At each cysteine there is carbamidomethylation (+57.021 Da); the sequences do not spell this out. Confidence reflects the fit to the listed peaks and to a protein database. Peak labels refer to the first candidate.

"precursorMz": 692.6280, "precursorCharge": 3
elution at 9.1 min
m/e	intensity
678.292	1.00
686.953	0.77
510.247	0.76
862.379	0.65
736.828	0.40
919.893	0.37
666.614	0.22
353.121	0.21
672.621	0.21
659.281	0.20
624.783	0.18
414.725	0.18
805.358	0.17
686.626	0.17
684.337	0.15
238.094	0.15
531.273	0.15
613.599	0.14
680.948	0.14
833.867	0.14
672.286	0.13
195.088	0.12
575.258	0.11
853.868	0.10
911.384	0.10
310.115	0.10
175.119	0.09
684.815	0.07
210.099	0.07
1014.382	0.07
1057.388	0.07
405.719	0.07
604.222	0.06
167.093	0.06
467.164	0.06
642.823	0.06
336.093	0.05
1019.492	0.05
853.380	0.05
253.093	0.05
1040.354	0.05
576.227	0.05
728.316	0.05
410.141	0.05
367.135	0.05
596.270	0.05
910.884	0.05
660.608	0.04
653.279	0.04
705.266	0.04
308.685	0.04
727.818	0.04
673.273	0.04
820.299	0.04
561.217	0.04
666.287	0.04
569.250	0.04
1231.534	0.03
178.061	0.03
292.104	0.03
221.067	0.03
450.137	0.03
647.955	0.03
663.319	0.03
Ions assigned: 167.09 [GH-CO internal], 175.12 [y1], 195.09 [GH internal], 210.10 [a2], 238.09 [b2], 253.09 [HD internal], 310.12 [HDG internal], 353.12 [b3], 367.14 [HDGG internal], 410.14 [b4], 467.16 [b5], 510.25 [y8++], 531.27 [y4], 575.26 [y16+++], 576.23 [a6], 596.27 [y10++], 604.22 [b6], 613.60 [y17+++], 624.78 [y11++], 659.28 [y18+++], 686.63 [prec-H2O+++], 686.95 [prec-NH3+++], 727.82 [y13-H2O++], 728.32 [y13-NH3++], 736.83 [y13++], 805.36 [y14++], 833.87 [y15++], 853.38 [y16-H2O++], 853.87 [y16-NH3++], 862.38 [y16++], 910.88 [y17-H2O++], 911.38 [y17-NH3++], 919.89 [y17++], 1019.49 [y8], 1057.39 [b11], 1231.53 [y11-NH3]
Peptide: (+43.01)-GHDGGHSHGGDMSNRPVCR
Confidence: near certain
Competing matches: none
Explained intensity: 67%; Bond coverage: 11 of 18; Protein match: Serine/threonine-protein phosphatase 1 regulatory subunit 10 (PPP1R10, Q96QC0); Taxon: Homo sapiens; Neutral mass: 2074.862 Da; Order not fixed by the main ion series: S7-H8, G10-D11, M12-R15, P16-C18

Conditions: This one is from Homo sapiens. Digestion of the proteins employed trypsin. The fragments were produced by HCD.